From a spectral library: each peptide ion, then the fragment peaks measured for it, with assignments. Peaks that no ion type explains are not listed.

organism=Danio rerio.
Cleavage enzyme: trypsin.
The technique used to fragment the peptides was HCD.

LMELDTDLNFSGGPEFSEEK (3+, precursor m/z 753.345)
- 217.137 (759) [a2]
- 227.104 (221) [int PE]
- 245.133 (299) [b2]
- 374.175 (496) [b3]
- 433.204 (274) [y7(2+)]
- 492.232 (264) [y4]
- 639.300 (465) [y5]
- 703.340 (189) [b6]
- 818.365 (213) [b7]
- 865.393 (444) [y7]
- 922.414 (343) [y8]
- 931.449 (236) [b8]
- 979.442 (999) [y9]
- 1066.472 (917) [y10]
- 1213.547 (264) [y11]
- 1327.587 (201) [y12]
- 1328.589 (252) [y12 isotope]
ID confidence: 0.99

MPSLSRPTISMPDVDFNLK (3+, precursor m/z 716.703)
- 157.098 (85) [int PS-CO]
- 167.082 (62) [int PS-H2O]
- 185.092 (241) [int PS]
- 201.106 (177) [a2]
- 213.088 (234) [int PD]
- 229.101 (192) [b2]
- 260.198 (241) [y2]
- 262.119 (88) [int FN]
- 312.156 (99) [int PDV]
- 316.133 (76) [b3]
- 357.215 (83) [y3-NH3]
- 374.241 (206) [y3]
- 377.148 (61) [int DFN]
- 427.183 (310) [int PDVD]
- 444.258 (66) [int SLSR]
- 474.247 (513) [y8(2+)]
- 521.310 (319) [y4]
- 526.783 (91) [b10-H2O(2+)]
- 535.790 (83) [b10(2+)]
- 541.312 (70) [int PSLSR]
- 636.337 (203) [y5]
- 688.296 (93) [int PDVDFN]
- 735.405 (404) [y6]
- 850.433 (245) [y7]
- 860.445 (108) [y15(2+)]
- 916.989 (151) [y16(2+)]
- 930.468 (74) [y8-NH3]
- 947.485 (999) [y8]
- 951.501 (68) [y17-H2O(2+)]
- 960.502 (440) [y17(2+)]
- 1000.523 (91) [y18-NH3(2+)]
- 1009.027 (390) [y18(2+)]
- 1009.529 (644) [y18(2+) isotope]
- 1042.574 (194) [a10]
- 1052.562 (116) [b10-H2O]
- 1053.562 (128) [b10-H2O isotope]
- 1070.569 (557) [b10]
- 1078.530 (76) [y9]
- 1165.558 (102) [y10]
- 1173.611 (203) [a11]
- 1201.610 (186) [b11]
ID confidence: 0.99